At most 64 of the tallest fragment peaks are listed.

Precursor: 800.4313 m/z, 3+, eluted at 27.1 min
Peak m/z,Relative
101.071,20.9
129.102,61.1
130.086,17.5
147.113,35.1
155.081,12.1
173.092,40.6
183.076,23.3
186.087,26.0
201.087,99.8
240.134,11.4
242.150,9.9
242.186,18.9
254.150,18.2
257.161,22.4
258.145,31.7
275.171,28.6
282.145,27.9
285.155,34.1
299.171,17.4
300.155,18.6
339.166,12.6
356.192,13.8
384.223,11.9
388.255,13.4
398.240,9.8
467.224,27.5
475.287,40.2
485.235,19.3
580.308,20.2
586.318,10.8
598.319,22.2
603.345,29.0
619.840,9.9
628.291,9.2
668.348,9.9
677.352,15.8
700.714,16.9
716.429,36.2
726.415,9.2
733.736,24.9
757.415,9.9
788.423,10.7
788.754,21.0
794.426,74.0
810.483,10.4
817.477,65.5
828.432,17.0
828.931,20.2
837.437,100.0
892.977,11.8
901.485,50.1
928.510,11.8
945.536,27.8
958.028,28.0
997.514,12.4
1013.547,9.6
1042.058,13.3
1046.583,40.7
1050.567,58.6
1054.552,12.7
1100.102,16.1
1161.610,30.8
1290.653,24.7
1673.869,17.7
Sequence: EAVGQLKPTGKEDTQTLQSLQK 0.99
Modified residues: none | Chemical formula: C102H175N29O37 | Theoretical neutral mass: 2398.2704 Da | Bonds covered: 17 of 21 | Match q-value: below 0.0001 | Species: Homo sapiens | Order taken from the database: G4-Q5, P8-K11
Interpreted peaks: 837.437 [y15++] | 201.087 [b2+] | 794.426 [parent-H2O+++] | 817.477 [y7+] | 129.102 [y1-H2O+] | 1050.567 [y19++] | 901.485 [y16++] | 1046.583 [y9+] | 173.092 [a2+] | 475.287 [y4+] | 716.429 [y6+] | 147.113 [y1+] | 285.155 [VGQ internal] | 258.145 [y2-NH3+] | 1161.610 [y10+] | 603.345 [y5+] | 275.171 [y2+] | 958.028 [y17++] | 282.145 [b3-H2O+] | 945.536 [y8+] | 467.224 [b5-H2O+] | 186.087 [GQ internal] | 733.736 [y20+++] | 1290.653 [y11+] | 183.076 [b2-H2O+] | 257.161 [y2-H2O+] | 598.319 [b6+] | 101.071 [Q immonium] | 580.308 [b6-H2O+] | 828.931 [y15-NH3++] | 485.235 [b5+] | 242.186 [LK internal] | 300.155 [b3+] | 1673.869 [y15+] | 130.086 [y1-NH3+] | 299.171 [GQL internal] | 828.432 [y15-H2O++] | 700.714 [y19+++] | 1100.102 [y20++] | 677.352 [b13++] | 356.192 [AVGQ internal] | 388.255 [y3+] | 1042.058 [y19-NH3++] | 1054.552 [b20-NH3++] | 339.166 [b4-H2O+] | 997.514 [b19-H2O++] | 384.223 [KPTG internal] | 892.977 [y16-NH3++] | 928.510 [y8-NH3+] | 586.318 [y5-NH3+] | 757.415 [y21+++] | 668.348 [b13-H2O++] | 242.150 [QL internal] | 619.840 [b12++] | 398.240 [VGQL internal] | 1013.547 [y18-NH3++] | 726.415 [b7+] | 628.291 [PTGKED internal]

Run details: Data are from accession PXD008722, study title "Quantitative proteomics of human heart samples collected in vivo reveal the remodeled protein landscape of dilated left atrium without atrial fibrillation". Species: Homo sapiens. Deep label-free proteomics of cardiac biopsies taken during mitral valve surgery from patients with mitral valve regurgitation and dilated left atrium but no atrial fibrillation, comparing right atrium, left atrium and left ventricle. These runs cover only right atrial biopsies from three individuals, each pre-fractionated into 12 high-pH fractions. Sample conditions: material: right atrium biopsy; clinical group: mitral valve regurgitation; fraction: 6. The peptides result from digestion with trypsin. The fragmentation method was HCD, and the measurements were made on Q Exactive.